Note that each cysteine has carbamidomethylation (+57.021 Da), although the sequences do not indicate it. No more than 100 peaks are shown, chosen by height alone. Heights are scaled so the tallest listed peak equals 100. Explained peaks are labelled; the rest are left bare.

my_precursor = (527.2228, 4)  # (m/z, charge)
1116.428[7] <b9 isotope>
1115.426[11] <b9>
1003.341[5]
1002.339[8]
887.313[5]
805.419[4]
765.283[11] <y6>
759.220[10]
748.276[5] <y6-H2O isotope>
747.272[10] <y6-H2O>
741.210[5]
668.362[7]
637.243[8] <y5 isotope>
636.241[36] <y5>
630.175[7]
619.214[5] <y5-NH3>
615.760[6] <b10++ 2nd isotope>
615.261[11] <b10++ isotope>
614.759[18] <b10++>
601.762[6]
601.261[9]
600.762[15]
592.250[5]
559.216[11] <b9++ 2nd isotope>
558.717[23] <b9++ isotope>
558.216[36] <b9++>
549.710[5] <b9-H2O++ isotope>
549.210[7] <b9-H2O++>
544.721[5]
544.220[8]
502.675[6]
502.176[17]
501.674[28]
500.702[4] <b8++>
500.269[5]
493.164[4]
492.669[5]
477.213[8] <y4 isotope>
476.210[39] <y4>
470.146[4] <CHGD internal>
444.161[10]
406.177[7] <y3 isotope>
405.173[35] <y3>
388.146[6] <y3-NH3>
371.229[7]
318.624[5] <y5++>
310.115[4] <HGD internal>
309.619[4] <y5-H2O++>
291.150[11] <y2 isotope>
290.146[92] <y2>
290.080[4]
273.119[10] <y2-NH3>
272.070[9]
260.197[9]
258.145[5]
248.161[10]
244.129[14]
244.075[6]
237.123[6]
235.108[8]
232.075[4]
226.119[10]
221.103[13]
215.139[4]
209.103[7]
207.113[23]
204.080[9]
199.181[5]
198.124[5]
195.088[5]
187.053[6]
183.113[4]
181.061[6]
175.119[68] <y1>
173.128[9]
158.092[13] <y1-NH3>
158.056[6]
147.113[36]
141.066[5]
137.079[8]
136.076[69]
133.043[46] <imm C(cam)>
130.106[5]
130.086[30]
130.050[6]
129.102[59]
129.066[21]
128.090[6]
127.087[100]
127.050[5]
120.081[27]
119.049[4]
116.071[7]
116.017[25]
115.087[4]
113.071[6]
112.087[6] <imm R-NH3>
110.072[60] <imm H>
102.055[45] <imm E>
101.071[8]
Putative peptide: IN(deam)KECCHGDLLECADDR (prob. 98%)
Chemical formula: C82H132N26O33S3
Calculated mass: 2104.8612 Da
Error: +0.4 ppm
Explained intensity: 46%
Cleavages seen: 9 of 16
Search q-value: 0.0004
Protein: Albumin (Alb, P02770)
Location: 265-281
Neutral mass: 2104.862 Da

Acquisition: Taxonomy: Rattus norvegicus. Experimental condition: method: nanoLC-MS/MS, data-dependent acquisition, label-free. Proteins were cut into peptides with trypsin.